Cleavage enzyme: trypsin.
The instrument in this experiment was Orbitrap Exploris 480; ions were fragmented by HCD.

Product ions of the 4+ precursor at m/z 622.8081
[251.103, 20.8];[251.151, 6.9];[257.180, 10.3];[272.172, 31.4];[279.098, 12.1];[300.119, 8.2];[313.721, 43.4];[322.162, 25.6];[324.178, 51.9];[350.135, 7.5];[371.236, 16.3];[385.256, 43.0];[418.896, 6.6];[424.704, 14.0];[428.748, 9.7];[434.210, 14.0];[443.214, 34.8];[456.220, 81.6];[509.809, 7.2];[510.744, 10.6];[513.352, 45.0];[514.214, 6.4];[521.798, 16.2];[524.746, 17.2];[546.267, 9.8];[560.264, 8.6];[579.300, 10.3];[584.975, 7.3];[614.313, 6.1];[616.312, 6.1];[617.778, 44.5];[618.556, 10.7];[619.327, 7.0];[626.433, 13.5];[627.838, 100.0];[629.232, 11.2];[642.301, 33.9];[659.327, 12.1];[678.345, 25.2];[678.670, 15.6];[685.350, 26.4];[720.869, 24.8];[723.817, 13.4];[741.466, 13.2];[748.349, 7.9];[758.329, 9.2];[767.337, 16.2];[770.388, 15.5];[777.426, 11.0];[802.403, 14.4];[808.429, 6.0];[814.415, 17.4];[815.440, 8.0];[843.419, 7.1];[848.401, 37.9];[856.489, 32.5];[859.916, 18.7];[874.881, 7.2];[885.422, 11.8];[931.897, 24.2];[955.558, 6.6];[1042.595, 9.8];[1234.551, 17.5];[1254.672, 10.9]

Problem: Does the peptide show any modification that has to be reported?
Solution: No modification to report.

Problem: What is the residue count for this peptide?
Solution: 21 residues in total.

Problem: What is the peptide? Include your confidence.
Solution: RPSDWKDYADPDSVDDIKLPR, probability 99%

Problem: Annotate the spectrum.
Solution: 272.172: y2 +PR, 385.256: y3 +L, 513.352: y4 +K, 257.180: y4++, 626.433: y5 +I, 313.721: y5++, 741.466: y6 +D, 371.236: y6++, 856.489: y7 +D, 428.748: y7++, 955.558: y8 +V, 1042.595: y9 +S, 521.798: y9++, 1254.672: y11 +PD, 627.838: y11++, 418.896: y11+++, 685.350: y12++ +D, 720.869: y13++ +A, 802.403: y14++ +Y, 859.916: y15++ +D, 616.312: y16+++ +K, 678.345: y17+++ +W, 456.220: b4, 642.301: b5 +W, 770.388: b6 +K, 885.422: b7 +D, 443.214: b7++, 524.746: b8++ +Y, 560.264: b9++ +A, 1234.551: b10 +D, 617.778: b10++, 723.817: b12++ +PD, 767.337: b13++ +S, 931.897: b16++ +VDD, 619.327: y11-NH3++, 434.210: b7-H2O++, 758.329: b13-H2O++, 618.556: parent-NH3++++, 251.103: internal-DY-CO, 279.098: internal-DY, 300.119: internal-PSD, 350.135: internal-DYA, 514.214: internal-PDSVD